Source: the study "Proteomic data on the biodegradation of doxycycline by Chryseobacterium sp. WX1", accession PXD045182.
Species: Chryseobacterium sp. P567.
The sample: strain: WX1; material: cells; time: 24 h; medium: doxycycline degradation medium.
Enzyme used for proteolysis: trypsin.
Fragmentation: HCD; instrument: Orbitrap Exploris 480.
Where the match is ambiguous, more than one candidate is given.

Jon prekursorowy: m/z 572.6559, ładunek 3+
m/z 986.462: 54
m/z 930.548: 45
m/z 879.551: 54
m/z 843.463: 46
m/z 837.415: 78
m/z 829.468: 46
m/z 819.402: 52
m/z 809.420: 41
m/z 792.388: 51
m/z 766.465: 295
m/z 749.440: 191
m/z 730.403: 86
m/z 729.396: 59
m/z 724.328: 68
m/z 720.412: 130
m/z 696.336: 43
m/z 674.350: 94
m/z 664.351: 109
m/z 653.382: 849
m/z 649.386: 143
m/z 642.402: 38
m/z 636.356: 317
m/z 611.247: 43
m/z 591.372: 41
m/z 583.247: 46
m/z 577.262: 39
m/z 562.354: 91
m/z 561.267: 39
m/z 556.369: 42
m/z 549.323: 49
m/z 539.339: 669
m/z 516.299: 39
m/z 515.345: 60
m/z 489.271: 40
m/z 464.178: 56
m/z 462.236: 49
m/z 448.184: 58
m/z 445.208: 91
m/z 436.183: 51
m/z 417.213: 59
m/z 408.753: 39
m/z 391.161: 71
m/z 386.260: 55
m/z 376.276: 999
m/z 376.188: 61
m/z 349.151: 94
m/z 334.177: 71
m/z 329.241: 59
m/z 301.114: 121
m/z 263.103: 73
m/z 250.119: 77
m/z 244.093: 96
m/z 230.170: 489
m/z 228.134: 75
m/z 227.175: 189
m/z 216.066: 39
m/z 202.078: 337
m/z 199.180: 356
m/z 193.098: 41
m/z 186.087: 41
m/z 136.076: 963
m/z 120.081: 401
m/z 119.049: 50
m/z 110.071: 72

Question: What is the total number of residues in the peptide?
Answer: The peptide has 12 residues.

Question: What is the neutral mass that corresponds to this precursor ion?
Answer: With 1.00728 as the proton mass, (m/z − 1.00728) × 3 = 1714.946 Da.

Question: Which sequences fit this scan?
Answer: ILFDQGYILNYK(tmt) - 0.99

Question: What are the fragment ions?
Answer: 376.276 y1, 136.076 imm(Y), 653.382 y3, 539.339 y2, 230.170 tag ion, 120.081 imm(F), 199.180 a2, 636.356 y3-NH3, 766.465 y4, 749.440 y4-NH3, 227.175 b2, 301.114 int DQG, 244.093 int DQ, 349.151 int QGY, 674.350 b6, 837.415 b7, 228.134 int LN, 263.103 int FD, 391.161 int FDQ, 334.177 int GYI, 376.188 int LFD, 448.184 int FDQG, 464.178 int DQGY, 879.551 y5, 819.402 b7-H2O, 462.236 int QGYI, 186.087 int QG, 809.420 a7, 489.271 b4